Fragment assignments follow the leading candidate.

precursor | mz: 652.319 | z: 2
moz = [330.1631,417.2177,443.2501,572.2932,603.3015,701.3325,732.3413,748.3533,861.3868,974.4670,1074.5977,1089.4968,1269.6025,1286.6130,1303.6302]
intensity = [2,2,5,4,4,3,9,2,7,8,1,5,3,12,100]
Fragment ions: 417.2177 y(3) +NQR, 603.3015 y(4) +W, 732.3413 y(5) +E, 861.3868 y(6) +E, 974.4670 y(7) +L, 1089.4968 y(8) +D, 330.1631 b(2) +K(+86.04)D, 443.2501 b(3) +L, 572.2932 b(4) +E, 701.3325 b(5) +E, 1303.6302 prec
Leading candidate: K(+86.04)DLEEWNQR (very likely)
Mods: hydroxyisobutyrylation on K1
Matched intensity: 89%
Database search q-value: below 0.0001
Taxon: Mus musculus
Order not fixed by the main ion series: N7-R9

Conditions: The sample analysed here came from Mus musculus. Recorded for this sample: material: kidney. Digestion of the proteins employed trypsin. The measurements were made on timsTOF Pro. Charge deconvolution was applied to those fragments whose charge was readable.